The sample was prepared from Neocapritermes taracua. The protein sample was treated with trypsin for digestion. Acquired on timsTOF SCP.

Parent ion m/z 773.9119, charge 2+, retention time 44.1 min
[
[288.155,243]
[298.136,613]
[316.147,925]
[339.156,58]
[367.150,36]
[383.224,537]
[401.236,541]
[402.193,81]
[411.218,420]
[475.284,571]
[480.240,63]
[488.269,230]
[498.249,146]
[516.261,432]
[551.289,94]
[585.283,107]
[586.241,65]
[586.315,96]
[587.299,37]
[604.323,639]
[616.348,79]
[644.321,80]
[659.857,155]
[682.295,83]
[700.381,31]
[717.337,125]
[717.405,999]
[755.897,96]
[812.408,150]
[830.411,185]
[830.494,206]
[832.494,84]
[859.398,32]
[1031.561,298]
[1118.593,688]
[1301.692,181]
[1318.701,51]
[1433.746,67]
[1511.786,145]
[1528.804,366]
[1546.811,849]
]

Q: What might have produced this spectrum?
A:
- LDSISSNLLETNLK, probability 99%

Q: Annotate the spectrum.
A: 288.155 a3, 298.136 b3-H2O, 316.147 b3, 402.193 int ISSN, 411.218 b4-H2O, 475.284 y4, 488.269 a5, 498.249 b5-H2O, 516.261 b5, 551.289 y10-NH3++, 585.283 b6-H2O, 586.315 y5-H2O, 587.299 y5-NH3, 604.323 y5, 616.348 y11++, 659.857 y12++, 700.381 y6-NH3, 717.337 b7, 717.405 y6, 812.408 b8-H2O, 830.411 b8, 830.494 y7, 1031.561 y9, 1118.593 y10, 1301.692 y12-NH3, 1318.701 y12, 1433.746 y13, 1546.811 p

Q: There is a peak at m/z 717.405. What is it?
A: Ion y6 is the peak at m/z 717.405: the last 6 residues (LETNLK), charge 1+.

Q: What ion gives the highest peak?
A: The signal at m/z 717.405 corresponds to y6, namely the last 6 residues (LETNLK), charge 1+.